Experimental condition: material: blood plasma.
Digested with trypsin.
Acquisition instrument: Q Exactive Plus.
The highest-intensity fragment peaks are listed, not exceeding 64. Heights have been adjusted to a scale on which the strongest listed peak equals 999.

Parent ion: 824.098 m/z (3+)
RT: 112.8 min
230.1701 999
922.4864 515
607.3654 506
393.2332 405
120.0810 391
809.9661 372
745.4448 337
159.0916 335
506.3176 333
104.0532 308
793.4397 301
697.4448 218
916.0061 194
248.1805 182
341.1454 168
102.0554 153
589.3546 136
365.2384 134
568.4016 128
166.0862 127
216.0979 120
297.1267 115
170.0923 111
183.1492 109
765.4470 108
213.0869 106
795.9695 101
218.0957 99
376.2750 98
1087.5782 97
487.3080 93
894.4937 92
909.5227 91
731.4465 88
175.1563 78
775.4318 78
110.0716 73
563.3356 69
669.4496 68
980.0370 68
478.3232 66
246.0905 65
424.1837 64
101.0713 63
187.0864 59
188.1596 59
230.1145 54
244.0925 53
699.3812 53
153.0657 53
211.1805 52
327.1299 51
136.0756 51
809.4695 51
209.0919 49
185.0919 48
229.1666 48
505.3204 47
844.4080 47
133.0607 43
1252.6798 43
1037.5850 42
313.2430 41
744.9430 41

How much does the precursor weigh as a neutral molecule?
The expression (m/z − 1.00728) × 3 evaluates to 2469.272 Da.

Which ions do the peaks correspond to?
166.0862 y1 | 297.1267 y2 | 393.2332 b1 | 506.3176 b2 | 607.3654 b3 | 793.4397 b4 | 922.4864 b5 | 745.4448 b8++ | 809.9661 b9++ | 916.0061 b11++ | 980.0370 b12++ | 1087.5782 b14++ | 589.3546 b3-H2O | 775.4318 b4-H2O | 365.2384 a1 | 478.3232 a2 | 765.4470 a4 | 894.4937 a5 | 185.0919 int. PD-CO | 213.0869 int. PD | 216.0979 int. TN | 218.0957 int. NM-CO | 230.1145 int. QT | 244.0925 int. DQ | 246.0905 int. NM | 341.1454 int. PDQ | 487.3080 int. K(tmt)E | 568.4016 int. PLK(tmt) | 697.4448 int. EPLK(tmt) | 909.5227 int. PLK(tmt)EPD | 101.0713 immonium Q | 102.0554 immonium E | 104.0532 immonium M | 120.0810 immonium F | 136.0756 immonium Y | 159.0916 immonium W | 230.1701 whole tag

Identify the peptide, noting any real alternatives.
(tmt)-YLTWEPLK(tmt)EPDQTNMF
Match probability: 99%

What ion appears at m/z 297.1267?
The ion observed at m/z 297.1267 is y2. It represents the last 2 residues (MF), charge 1+.

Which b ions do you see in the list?
b1, b2, b3, b4, b5, b8, b9, b11, b12 and b14.